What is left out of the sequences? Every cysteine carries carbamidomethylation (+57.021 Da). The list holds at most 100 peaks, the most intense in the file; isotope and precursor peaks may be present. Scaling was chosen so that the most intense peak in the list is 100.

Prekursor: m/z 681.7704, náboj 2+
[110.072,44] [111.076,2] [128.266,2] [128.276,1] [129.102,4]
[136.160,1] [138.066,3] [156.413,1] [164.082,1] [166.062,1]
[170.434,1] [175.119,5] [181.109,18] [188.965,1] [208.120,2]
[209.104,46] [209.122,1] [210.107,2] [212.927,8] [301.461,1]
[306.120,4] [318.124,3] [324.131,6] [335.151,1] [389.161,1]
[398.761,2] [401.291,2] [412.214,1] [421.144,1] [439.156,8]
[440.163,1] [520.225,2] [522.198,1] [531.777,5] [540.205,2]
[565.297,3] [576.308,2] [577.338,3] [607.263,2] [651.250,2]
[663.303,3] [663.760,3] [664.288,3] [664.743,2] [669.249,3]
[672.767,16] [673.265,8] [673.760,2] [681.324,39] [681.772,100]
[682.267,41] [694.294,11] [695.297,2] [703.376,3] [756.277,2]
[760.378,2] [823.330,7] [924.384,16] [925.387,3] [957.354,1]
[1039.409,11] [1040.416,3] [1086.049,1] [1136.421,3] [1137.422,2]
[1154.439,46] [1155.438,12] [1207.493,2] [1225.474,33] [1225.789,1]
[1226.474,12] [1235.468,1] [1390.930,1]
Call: HADDTESSNACR 99%
Modifications: only the fixed ones; Monoisotopic mass: 1361.5266 Da; Bond coverage: 11 of 11; Source protein: Leptin receptor gene-related protein (leprot, Q561T9); Position in protein: 55-66; Taxon: Danio rerio; Observed mass: 1361.526 Da
Identified fragments:
prec 2+: 681.77
y10: 1154.44
b2: 209.10
imm. H: 110.07
prec 2+ M+1: 682.27
y11: 1225.47
a2: 181.11
y8: 924.38
prec-H2O 2+: 672.77
y10 M+1: 1155.44
y11 M+1: 1226.47
y6: 694.29
y9: 1039.41
prec-H2O 2+ M+1: 673.27
b4: 439.16
y7: 823.33
b3: 324.13
y1: 175.12
b3-H2O: 306.12
y8 M+1: 925.39
y9 M+1: 1040.42
b6: 669.25
y10-H2O: 1136.42
y2-NH3: 318.12
y5: 607.26
y10-H2O M+1: 1137.42
b7: 756.28
b5: 540.21
y6 M+1: 695.30
y4: 520.23
imm. H M+1: 111.08
b2 M+1: 210.11
b9: 957.35
b5-H2O: 522.20
y2: 335.15
y3-NH3: 389.16
b4-H2O: 421.14
b4 M+1: 440.16

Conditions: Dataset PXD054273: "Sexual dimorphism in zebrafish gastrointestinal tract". Organism of origin: Danio rerio. Label-free proteomics of the zebrafish gastrointestinal tract to identify proteins underlying sexual dimorphism in digestion, absorption and drug metabolism. The sample was digested using trypsin. Data were collected with HCD fragmentation on Q Exactive HF.